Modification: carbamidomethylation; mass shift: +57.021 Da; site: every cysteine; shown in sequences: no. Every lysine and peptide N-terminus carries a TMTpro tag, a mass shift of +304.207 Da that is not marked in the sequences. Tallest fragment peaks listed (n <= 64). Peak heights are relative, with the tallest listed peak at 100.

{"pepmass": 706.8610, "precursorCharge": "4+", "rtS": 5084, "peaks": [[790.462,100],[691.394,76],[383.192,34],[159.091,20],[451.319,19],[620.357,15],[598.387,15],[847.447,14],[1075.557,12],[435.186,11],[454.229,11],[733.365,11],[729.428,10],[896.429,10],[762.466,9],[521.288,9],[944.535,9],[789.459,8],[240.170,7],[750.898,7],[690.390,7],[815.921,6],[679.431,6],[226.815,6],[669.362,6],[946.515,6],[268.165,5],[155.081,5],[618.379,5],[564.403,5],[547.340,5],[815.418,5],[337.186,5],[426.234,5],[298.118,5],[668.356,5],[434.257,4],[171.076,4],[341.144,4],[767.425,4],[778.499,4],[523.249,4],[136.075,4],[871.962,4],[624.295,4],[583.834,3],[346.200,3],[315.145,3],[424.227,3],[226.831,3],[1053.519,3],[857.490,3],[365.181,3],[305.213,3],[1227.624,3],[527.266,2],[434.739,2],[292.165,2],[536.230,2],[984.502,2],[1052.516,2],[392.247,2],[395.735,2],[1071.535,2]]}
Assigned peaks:
159.091 → W immonium
733.365 → b4
896.429 → b5
521.288 → b2
750.898 → y9^2
815.921 → y10^2+i
669.362 → y8^2
815.418 → y10^2
434.257 → b1
136.075 → Y immonium
871.962 → y11^2
583.834 → y6^2
305.213 → intact tag
Candidate: ESPDYWLEYGNPWEFKR
P(correct): 90%
Runners-up: none
Modifications: only the fixed ones | Formula: C121[13C]14H188N26[15N]4O36 | Calculated mass: 2823.4154 Da | Mass error: -0.2 ppm | Bond coverage: 9 of 16 | Measured neutral mass: 2823.415 Da
Probable second peptide in the scan: ELANDVEWQMFK (3+), giving y1 451.319, b2 547.340, y2 598.387, b3 618.379, y3 729.428, b5 847.447, y4 857.490, b6 946.515, b7 1075.557

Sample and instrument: Peptides were produced with trypsin as the protease. Which instrument? Orbitrap Fusion Lumos.